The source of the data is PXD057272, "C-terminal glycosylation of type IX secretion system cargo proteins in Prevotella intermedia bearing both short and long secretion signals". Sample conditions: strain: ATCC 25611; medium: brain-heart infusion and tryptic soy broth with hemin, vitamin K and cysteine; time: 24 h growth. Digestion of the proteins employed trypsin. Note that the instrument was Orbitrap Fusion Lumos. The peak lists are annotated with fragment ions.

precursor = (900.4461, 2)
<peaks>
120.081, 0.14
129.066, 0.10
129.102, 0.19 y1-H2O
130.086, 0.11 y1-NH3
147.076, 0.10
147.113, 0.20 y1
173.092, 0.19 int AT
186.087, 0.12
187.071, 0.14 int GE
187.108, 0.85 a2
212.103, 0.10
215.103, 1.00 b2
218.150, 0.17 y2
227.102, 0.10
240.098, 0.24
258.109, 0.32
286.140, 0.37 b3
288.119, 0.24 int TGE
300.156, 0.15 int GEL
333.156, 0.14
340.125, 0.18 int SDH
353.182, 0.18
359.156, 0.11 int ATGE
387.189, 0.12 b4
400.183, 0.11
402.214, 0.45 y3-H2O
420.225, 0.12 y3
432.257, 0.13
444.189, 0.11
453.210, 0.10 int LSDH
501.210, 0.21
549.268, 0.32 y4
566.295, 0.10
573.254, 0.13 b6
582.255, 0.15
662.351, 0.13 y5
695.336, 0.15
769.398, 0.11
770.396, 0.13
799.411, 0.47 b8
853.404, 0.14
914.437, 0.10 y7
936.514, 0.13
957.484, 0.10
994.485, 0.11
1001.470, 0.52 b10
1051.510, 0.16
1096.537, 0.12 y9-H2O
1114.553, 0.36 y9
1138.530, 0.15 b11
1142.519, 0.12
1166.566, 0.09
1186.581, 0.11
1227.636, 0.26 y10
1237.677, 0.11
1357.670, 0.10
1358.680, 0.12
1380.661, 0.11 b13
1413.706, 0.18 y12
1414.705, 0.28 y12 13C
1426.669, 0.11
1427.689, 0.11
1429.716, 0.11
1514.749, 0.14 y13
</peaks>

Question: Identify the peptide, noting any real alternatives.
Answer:
* DVATGELLSDHIEW(+15.99)AK | 0.90

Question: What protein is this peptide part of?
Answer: prolyl oligopeptidase (D2S45_03115, A0A3R8HQD1), residues 174 to 189; the same sequence is also encoded elsewhere (other genes: 12).